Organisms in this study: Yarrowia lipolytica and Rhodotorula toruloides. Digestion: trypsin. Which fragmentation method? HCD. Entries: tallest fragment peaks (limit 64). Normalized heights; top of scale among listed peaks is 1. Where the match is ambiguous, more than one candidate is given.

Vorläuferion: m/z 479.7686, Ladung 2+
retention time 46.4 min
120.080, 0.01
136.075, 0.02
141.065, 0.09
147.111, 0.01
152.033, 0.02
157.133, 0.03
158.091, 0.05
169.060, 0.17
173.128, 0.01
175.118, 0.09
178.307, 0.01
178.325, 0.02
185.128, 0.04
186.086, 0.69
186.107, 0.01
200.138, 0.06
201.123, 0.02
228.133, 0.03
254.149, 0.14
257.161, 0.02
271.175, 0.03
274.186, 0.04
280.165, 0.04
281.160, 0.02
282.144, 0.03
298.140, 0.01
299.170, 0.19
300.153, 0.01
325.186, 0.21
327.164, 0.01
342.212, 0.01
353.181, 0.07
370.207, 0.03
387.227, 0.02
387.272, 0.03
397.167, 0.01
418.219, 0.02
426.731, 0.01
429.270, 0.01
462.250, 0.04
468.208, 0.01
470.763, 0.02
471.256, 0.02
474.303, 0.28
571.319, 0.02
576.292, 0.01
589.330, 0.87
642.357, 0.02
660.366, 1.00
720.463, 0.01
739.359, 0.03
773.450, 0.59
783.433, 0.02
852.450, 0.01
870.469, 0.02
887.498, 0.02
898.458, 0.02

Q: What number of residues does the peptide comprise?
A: Residue count: 9.

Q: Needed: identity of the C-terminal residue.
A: R, arginine.

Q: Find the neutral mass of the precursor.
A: 957.523 Da, obtained as 2 × (m/z − 1.00728).

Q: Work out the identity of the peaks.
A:
y1 +R 175.118
y2 +V 274.186
y3 +L 387.272
y4 +S 474.303
y5 +D 589.330
y6 +A 660.366
y7 +L 773.450
y7 2+ 387.227
y8 +N 887.498
b2 +AN 186.086
b3 +L 299.170
b4 +A 370.207
y2-NH3 257.161
y5-H2O 571.319
y6-H2O 642.357
y8-NH3 870.469
b2-NH3 169.060
b3-H2O 281.160
b3-NH3 282.144
b4-NH3 353.181
b5-NH3 468.208
a2 158.091
a3 271.175
a4 342.212
precursor-H2O 2+ 470.763
precursor-NH3 2+ 471.256
internal LA-CO 157.133
internal SL-CO 173.128
internal LA 185.128
internal NL-CO 200.138
internal SL 201.123
internal NL 228.133
internal LAD 300.153

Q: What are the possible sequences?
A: ANLADSLVR - 99%

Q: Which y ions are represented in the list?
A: y1, y2, y3, y4, y5, y6, y7 and y8.

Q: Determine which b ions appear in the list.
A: b2, b3 and b4.